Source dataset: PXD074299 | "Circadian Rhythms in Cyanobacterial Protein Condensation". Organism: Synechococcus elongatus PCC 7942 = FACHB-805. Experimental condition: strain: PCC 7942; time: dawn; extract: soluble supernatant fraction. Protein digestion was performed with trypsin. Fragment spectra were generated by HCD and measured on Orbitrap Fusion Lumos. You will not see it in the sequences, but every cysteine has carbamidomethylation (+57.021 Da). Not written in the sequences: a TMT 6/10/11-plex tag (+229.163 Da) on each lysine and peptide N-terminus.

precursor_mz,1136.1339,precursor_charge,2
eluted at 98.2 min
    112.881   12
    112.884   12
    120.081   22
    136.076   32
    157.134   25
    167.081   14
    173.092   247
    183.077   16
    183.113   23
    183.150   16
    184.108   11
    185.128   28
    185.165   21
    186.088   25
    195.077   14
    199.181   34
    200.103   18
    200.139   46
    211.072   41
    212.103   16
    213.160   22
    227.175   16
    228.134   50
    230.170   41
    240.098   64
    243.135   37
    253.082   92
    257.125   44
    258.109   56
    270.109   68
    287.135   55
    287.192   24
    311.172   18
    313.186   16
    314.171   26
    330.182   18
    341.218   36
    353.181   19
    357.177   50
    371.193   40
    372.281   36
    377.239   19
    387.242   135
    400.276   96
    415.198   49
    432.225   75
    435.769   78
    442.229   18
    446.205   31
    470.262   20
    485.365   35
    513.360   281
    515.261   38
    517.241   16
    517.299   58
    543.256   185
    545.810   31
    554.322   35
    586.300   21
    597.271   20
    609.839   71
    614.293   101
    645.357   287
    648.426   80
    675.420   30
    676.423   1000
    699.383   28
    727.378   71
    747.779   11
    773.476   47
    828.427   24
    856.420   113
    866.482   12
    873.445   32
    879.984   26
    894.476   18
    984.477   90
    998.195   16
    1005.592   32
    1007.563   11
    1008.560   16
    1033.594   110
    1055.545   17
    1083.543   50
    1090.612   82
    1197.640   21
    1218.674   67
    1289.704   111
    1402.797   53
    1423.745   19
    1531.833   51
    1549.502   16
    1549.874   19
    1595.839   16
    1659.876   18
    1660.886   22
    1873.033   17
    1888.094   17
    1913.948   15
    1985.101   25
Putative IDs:
- GILYPPYGQALEQVLINPG	0.99
Mods: only the fixed ones; Molecular formula: C104[13C]4H168N23[15N]O29; Explained intensity: 66%; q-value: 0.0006; Organism: Synechococcus elongatus; Neutral mass: 2270.253 Da
What each peak is: 676.423 (b4+); 513.360 (b3+); 173.092 (y2+); 543.256 (int(PPYGQ)); 1289.704 (b10+); 1033.594 (b7+); 614.293 (int(PPYGQA)); 400.276 (b2+); 1090.612 (b8+); 648.426 (a4+); 270.109 (y3-NH3+); 1218.674 (b9+); 240.098 (int(EQ-H2O)); 258.109 (int(EQ)); 287.135 (y3+); 1402.797 (b11+); 1531.833 (b12+); 228.134 (int(QV)); 357.177 (int(EQV)); 415.198 (int(PPYG)); 773.476 (b5+); 200.139 (int(QV-CO)); 257.125 (int(GQA)); 230.170 (tag ion); 371.193 (int(LEQ)); 243.135 (int(LE)); 341.218 (int(QVL)); 372.281 (a2+); 485.365 (a3+); 199.181 (int(IL-CO)); 136.076 (Y immonium); 1005.592 (a7+); 446.205 (int(PYGQ)); 185.128 (int(AL)); 314.171 (int(ALE)); 157.134 (int(AL-CO)); 186.088 (int(GQ)); 287.192 (b1+); 213.160 (int(VL)); 185.165 (int(VL-CO)); 470.262 (int(LEQV)); 353.181 (int(LEQ-H2O)); 200.103 (int(QA)); 442.229 (int(QALE)); 313.186 (int(QAL)); 227.175 (int(IL)); 517.241 (int(PYGQA)); 1595.839 (y15+); 212.103 (int(NP)); 184.108 (int(NP-CO))